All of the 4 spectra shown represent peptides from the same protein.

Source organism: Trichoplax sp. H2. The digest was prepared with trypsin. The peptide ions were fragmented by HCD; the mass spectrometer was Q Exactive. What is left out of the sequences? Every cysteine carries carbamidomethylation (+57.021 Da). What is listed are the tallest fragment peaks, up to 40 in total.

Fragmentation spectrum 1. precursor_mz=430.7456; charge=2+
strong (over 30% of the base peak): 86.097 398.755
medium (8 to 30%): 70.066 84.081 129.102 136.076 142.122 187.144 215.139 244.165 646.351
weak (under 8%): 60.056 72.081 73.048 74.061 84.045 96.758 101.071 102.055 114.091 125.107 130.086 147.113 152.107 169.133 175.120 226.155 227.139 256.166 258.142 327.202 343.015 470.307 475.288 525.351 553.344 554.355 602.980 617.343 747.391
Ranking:
#1 LTGNAGSLK - 0.98
Peak identities: imm. L/I 86.097, a2 187.144, y1-H2O 129.102, imm. K-NH3 84.081, a3 244.165, b2 215.139, y7 646.351, y1 147.113, imm. T 74.061, internal GSL 258.142, y8 747.391, y1-NH3 130.086, y5 475.288

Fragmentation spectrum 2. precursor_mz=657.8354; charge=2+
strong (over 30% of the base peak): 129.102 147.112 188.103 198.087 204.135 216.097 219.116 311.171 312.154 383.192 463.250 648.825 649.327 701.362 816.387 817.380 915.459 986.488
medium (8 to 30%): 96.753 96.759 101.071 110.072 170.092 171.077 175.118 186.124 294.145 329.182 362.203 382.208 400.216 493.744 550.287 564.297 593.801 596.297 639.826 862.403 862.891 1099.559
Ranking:
#1 QSLAVDHTTGTGK - 0.99
Peak identities: y8 816.387, prec-NH3++ 649.327, b4-NH3 383.192, prec-H2O++ 648.825, y1-H2O 129.102, b2 216.097, y9 915.459, y2 204.135, b2-H2O 198.087, y7 701.362, y10 986.488, y5 463.250, b3-NH3 312.154, y1 147.112, a2 188.103, b3-H2O 311.171, imm. H 110.072, b3 329.182, b4-H2O 382.208, a1 101.071, y11 1099.559, y2-H2O 186.124, b4 400.216, y12++ 593.801, y4 362.203, b6-H2O 596.297, y10++ 493.744, y6 564.297, y11++ 550.287

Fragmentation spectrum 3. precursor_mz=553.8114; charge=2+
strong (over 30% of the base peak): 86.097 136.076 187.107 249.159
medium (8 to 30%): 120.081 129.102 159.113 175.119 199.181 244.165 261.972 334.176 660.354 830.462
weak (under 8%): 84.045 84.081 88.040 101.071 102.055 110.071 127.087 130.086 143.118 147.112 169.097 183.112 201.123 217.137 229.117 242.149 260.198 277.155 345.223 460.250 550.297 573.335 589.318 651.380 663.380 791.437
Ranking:
#1 LYGLAVDDIK - 0.90
Peak identities: imm. L/I 86.097, imm. Y 136.076, a2 249.159, y8 830.462, y1-H2O 129.102, y6 660.354, b3 334.176, internal DI-CO 201.123, y1 147.112, imm. K-NH3 84.081, y2 260.198, b2 277.155, internal DI 229.117, y1-NH3 130.086, internal GLA 242.149, imm. D 88.040, y5 589.318

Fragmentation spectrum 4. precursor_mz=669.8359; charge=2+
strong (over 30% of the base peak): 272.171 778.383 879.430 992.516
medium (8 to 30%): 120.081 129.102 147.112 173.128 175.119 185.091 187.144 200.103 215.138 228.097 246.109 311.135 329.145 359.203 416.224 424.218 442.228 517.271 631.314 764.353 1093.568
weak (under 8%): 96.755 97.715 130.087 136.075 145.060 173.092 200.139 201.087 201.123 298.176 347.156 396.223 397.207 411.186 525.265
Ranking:
#1 SGTTLTFNTGPSR - 0.99
Peak identities: y8 879.430, y7 778.383, y9 992.516, b4-H2O 329.145, internal PS 185.091, y4 416.224, y5 517.271, y6 631.314, internal TL-CO 187.144, b5-H2O 442.228, b3-H2O 228.097, b3 246.109, y10 1093.568, y1 175.119, y3 359.203, internal TL 215.138, imm. F 120.081, b4 347.156, b2 145.060

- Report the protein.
  MAM domain-containing protein (TRIADDRAFT_59475, B3S5U1, Trichoplax adhaerens).